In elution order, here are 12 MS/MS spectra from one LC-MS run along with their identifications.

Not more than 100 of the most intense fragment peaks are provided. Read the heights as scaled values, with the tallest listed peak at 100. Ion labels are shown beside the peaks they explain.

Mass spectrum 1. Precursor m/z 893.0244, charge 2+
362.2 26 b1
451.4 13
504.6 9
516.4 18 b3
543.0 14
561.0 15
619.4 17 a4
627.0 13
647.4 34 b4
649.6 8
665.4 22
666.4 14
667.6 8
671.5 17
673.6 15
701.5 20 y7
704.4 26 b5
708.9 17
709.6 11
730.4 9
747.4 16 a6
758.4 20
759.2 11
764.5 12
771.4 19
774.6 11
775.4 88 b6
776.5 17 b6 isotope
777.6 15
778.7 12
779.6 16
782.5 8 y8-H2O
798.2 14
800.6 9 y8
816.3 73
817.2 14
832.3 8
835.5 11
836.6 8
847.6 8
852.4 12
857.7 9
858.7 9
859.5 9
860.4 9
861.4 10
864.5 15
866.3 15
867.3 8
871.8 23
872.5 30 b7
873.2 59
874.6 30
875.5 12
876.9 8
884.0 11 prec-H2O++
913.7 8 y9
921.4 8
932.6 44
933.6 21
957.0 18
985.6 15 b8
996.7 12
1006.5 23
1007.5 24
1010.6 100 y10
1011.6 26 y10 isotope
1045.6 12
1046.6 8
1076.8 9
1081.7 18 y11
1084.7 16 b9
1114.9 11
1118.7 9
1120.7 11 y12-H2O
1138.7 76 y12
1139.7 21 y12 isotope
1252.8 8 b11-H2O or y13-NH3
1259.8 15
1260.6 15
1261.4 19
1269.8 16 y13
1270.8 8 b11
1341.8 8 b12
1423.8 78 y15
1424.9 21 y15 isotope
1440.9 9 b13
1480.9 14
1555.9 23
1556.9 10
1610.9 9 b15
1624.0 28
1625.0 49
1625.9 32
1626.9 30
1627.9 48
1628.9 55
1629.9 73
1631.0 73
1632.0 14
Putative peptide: [TMTpro]-GPGMGAPLVSVAVVAR, 99%

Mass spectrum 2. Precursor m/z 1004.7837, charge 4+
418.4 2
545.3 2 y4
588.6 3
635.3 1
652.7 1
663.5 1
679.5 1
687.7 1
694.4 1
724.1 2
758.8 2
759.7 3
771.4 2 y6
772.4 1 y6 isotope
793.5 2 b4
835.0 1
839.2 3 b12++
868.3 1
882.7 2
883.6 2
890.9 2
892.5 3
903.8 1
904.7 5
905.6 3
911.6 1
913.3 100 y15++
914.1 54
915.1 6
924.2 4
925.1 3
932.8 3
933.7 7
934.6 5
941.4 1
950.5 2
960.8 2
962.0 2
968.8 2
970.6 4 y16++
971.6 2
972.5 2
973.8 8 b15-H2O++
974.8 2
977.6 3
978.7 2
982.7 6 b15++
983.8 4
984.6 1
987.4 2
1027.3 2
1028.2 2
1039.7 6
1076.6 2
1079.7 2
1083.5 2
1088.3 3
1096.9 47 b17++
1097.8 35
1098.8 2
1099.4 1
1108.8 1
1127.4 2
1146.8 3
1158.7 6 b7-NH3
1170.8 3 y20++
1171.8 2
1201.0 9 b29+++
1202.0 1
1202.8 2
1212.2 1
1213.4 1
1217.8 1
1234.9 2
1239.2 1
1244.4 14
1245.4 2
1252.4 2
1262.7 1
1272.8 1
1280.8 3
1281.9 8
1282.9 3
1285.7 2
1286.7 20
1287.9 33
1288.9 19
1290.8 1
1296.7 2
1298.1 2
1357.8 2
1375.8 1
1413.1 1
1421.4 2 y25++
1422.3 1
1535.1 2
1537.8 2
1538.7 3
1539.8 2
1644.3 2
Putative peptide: [TMTpro]-LYLVRPEQAAAC[Carbamidomethyl]STVLDPNVLVTC[Carbamidomethyl]NRPEQEIR, 99%

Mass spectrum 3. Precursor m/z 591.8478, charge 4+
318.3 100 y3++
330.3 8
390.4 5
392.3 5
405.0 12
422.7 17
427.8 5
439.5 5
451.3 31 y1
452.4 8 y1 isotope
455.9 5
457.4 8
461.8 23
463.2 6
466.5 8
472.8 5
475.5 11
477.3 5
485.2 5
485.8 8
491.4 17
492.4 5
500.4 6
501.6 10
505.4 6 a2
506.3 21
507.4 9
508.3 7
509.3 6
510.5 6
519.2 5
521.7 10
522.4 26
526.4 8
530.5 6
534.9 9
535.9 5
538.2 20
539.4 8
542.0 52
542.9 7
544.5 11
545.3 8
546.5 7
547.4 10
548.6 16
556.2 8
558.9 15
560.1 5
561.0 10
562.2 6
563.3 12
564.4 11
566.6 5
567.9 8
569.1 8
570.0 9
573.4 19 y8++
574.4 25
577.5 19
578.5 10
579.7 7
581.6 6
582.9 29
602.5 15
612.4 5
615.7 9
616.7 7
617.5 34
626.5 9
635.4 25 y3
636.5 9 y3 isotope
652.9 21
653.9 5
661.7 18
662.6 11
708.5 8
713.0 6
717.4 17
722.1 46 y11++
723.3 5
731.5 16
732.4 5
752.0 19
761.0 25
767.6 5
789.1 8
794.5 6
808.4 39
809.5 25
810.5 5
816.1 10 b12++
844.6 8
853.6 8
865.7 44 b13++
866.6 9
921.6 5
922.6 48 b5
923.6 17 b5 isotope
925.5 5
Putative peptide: [TMTpro]-DLYLIPLSAQDPVPSK[TMTpro], 90%

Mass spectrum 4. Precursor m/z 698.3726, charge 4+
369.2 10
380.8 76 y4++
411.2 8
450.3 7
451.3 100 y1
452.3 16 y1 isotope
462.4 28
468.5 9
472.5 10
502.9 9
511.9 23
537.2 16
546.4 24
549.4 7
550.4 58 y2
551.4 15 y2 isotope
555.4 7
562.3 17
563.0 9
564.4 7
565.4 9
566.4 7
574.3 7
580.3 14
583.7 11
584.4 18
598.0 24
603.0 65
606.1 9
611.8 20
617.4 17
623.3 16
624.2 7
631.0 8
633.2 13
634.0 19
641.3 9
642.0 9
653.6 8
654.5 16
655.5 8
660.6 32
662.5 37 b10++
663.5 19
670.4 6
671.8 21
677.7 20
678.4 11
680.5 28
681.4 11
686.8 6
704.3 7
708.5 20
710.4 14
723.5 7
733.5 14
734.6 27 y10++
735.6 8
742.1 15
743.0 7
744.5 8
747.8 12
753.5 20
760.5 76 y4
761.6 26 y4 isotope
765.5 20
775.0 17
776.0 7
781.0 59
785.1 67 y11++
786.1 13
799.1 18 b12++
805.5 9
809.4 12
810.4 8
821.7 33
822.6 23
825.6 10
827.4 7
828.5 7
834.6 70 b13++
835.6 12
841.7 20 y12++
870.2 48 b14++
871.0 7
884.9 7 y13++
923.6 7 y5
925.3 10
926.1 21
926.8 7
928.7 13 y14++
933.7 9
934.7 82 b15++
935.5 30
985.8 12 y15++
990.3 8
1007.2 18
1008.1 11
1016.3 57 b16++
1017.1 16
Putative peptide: [TMTpro]-GC[Carbamidomethyl]DALNSSLTC[Carbamidomethyl]LAAEYPIVK[TMTpro], 99%

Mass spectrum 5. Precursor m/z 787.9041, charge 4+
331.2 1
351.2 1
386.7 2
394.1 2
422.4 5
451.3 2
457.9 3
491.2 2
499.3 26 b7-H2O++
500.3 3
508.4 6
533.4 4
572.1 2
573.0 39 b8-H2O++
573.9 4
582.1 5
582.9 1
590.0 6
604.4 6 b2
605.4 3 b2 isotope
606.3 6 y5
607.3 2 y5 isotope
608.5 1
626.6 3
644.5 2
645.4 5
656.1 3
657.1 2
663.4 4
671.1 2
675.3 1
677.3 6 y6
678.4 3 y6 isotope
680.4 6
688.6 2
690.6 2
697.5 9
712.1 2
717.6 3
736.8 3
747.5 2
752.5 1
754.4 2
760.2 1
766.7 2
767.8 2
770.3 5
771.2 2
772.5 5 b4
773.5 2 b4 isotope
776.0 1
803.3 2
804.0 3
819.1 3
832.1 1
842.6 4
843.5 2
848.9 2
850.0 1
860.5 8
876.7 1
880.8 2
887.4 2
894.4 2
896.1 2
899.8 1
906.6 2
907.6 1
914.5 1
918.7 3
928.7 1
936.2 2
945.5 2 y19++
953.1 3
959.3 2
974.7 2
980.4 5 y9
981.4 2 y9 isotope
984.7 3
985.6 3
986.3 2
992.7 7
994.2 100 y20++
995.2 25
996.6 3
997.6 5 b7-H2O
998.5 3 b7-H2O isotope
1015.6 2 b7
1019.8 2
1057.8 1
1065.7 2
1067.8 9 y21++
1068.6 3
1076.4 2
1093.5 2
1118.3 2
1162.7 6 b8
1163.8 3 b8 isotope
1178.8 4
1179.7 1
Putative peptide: [TMTpro]-WLPAAATFPVQDPASGAALGM[Oxidation]VADC[Carbamidomethyl]GVR, 99%

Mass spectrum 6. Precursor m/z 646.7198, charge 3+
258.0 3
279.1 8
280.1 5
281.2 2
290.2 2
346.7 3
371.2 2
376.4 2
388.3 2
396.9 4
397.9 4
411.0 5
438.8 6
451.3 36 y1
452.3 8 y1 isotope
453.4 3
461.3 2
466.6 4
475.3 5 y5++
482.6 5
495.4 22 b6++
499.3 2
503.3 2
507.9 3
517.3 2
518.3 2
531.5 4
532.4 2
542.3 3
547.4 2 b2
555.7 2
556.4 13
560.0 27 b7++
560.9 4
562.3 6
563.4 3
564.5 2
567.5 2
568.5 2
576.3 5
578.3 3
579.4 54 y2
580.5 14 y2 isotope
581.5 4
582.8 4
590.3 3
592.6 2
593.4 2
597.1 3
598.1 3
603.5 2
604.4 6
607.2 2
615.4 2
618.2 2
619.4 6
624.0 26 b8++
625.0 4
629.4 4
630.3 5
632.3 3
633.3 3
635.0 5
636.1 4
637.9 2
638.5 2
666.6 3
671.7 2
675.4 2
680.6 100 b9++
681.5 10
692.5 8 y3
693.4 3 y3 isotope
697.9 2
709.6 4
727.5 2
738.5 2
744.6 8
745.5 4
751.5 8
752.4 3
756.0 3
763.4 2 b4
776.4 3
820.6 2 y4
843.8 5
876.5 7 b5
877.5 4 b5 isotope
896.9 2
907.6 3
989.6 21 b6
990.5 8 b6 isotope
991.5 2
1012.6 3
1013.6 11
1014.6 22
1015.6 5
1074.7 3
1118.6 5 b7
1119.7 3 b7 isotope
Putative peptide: [TMTpro]-ELSELIEQLQK[TMTpro], 99%

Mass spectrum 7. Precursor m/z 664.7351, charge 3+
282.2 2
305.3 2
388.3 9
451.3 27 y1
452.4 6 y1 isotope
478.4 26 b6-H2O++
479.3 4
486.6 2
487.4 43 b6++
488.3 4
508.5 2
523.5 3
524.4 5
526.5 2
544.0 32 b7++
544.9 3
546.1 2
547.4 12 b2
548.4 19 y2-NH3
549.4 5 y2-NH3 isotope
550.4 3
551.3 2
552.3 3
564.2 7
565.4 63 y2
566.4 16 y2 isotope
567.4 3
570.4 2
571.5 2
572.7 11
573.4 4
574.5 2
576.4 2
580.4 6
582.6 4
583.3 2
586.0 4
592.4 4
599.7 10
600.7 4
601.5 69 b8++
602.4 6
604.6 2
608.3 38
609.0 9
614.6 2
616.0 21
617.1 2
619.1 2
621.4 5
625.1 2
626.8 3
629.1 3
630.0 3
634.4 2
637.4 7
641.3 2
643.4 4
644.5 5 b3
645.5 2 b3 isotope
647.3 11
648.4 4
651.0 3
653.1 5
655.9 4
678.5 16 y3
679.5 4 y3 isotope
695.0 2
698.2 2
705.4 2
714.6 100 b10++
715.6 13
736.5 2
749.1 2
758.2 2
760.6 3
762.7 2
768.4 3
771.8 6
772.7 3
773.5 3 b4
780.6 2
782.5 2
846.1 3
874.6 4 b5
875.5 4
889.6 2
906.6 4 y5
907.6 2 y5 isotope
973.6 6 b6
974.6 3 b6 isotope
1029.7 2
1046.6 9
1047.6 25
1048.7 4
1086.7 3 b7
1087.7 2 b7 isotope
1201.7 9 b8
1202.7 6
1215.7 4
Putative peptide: [TMTpro]-ELPETVIDLLNK[TMTpro], 99%

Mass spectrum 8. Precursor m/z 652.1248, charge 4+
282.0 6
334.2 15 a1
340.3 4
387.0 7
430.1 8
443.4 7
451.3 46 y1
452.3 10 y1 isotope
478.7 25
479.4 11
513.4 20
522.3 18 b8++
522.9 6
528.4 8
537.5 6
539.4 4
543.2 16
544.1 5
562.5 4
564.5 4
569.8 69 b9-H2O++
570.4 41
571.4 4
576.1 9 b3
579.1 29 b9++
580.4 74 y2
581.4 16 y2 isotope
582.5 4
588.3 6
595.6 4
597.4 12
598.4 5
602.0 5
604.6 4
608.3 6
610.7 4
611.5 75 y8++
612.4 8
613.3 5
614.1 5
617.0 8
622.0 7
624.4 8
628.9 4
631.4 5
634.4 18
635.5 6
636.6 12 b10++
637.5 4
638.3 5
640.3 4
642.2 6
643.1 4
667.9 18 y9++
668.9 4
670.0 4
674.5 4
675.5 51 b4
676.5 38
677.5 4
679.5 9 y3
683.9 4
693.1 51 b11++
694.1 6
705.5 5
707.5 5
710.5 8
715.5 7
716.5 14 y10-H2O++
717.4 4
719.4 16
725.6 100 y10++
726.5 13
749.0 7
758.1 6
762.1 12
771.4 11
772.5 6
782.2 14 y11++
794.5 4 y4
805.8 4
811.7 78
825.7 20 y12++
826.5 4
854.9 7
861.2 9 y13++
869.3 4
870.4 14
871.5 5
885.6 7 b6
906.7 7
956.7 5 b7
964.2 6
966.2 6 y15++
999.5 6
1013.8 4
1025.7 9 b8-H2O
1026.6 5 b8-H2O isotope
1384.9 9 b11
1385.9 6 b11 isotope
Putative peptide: [TMTpro]-GLTVPIASIDIPSGWDVEK[TMTpro], 99%

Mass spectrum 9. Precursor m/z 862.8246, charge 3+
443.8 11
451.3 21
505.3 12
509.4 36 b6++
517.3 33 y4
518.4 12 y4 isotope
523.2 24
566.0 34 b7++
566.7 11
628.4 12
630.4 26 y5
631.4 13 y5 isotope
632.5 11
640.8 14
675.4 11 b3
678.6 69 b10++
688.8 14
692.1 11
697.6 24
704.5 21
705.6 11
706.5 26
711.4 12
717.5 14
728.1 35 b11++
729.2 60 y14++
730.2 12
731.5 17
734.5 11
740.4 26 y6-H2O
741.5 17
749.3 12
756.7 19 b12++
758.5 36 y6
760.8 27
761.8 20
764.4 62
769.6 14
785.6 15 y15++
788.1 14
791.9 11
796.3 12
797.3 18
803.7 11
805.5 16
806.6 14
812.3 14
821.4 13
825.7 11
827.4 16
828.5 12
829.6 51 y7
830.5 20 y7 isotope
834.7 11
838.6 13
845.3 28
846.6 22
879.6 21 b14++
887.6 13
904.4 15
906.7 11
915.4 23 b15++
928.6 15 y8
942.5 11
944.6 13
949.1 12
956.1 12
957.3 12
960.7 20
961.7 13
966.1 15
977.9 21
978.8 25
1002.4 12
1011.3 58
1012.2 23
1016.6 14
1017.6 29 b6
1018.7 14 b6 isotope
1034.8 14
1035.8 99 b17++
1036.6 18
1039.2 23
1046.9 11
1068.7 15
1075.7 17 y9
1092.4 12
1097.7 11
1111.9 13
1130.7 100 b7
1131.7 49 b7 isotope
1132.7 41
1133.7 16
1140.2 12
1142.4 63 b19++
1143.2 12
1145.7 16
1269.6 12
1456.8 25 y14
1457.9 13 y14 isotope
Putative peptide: [TMTpro]-ELQTQILPGAVGFVAQLNVER, 99%

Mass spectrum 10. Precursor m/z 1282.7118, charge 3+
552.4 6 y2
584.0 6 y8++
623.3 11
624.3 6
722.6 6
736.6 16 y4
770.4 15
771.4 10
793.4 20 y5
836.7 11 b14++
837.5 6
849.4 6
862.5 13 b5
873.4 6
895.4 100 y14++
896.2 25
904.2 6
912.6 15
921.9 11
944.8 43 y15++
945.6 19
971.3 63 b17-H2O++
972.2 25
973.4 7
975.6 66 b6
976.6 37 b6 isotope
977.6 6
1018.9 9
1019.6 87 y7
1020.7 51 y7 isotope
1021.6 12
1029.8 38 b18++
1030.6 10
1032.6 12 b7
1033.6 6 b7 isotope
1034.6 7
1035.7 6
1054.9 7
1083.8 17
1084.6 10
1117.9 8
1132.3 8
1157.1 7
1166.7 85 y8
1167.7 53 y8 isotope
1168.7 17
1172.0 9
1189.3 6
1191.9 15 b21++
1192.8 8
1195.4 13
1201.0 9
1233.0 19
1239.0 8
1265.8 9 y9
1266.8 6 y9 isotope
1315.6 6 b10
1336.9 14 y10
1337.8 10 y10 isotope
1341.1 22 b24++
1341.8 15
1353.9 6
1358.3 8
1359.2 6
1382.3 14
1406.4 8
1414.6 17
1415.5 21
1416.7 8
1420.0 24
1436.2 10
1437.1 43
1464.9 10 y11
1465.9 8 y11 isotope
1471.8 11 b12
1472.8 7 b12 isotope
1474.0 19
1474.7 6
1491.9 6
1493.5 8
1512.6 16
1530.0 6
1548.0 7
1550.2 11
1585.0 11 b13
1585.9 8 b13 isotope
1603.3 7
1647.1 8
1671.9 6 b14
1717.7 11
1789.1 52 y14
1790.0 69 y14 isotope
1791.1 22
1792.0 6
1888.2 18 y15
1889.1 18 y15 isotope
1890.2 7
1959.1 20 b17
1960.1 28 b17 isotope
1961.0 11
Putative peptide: [TMTpro]-QDSNLIGPEGGVLSSTVVPQVQAVFPEGALTK[TMTpro], 99%

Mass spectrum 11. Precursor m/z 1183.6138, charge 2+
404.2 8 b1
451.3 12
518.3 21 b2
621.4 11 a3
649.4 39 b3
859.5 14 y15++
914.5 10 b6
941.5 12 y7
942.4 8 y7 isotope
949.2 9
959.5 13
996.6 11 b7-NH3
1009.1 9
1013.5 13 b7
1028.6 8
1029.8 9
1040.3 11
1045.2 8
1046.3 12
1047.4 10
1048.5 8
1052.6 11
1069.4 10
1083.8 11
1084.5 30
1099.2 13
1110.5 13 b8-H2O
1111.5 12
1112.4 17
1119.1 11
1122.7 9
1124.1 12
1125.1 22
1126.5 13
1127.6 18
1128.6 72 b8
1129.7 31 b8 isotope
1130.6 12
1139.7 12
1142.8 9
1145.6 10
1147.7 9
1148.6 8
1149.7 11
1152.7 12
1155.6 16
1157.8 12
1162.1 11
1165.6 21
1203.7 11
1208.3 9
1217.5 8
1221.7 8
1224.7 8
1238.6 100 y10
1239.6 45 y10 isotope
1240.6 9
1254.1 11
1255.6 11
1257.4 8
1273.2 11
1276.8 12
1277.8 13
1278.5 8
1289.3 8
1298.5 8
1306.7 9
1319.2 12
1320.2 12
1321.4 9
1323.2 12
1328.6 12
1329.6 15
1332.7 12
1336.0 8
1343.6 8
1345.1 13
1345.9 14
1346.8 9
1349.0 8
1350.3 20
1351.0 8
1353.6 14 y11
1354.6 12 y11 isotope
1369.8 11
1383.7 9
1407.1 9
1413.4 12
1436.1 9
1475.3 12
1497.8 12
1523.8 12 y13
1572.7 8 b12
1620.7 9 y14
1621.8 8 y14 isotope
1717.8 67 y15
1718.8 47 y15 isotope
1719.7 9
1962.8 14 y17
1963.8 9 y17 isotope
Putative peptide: [TMTpro]-VNMPPAVDPAEFFVLMER, 99%

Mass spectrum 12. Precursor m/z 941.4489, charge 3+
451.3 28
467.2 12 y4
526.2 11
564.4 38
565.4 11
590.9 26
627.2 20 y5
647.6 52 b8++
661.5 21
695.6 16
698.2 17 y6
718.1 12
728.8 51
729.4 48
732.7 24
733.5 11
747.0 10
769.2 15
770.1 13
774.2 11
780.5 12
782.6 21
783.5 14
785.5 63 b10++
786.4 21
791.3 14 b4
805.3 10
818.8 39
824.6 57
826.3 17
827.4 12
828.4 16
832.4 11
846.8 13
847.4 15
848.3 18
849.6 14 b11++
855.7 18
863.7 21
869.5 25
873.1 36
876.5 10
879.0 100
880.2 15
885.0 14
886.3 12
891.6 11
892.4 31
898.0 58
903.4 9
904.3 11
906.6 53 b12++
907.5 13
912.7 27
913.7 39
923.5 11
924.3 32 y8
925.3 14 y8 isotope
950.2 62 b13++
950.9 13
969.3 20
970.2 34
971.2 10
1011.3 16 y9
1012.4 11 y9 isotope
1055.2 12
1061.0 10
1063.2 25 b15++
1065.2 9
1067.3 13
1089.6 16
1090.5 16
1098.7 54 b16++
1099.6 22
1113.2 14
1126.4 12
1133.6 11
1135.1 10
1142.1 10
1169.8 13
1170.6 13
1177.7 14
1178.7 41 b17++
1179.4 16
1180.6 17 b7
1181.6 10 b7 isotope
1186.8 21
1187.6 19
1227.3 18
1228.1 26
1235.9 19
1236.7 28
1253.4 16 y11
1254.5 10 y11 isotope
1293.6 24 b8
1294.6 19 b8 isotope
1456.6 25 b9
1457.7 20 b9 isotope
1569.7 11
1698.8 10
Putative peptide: [TMTpro]-DWQGFLELYLQNSPEAC[Carbamidomethyl]DYGL, 90%

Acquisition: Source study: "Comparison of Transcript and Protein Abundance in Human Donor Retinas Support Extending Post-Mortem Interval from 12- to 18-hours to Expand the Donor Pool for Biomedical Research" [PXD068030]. The material is from Homo sapiens. Sample details: material: retina (macular punch inferior to fovea); mixed in multiplex: post-mortem interval 12 h and 18 h, 7 donors; fraction: high pH fraction 30% acetonitrile. The protease here was trypsin. Precursors were fragmented using CID; instrument: Orbitrap Eclipse. Fragment tolerance: 0.5 m/z.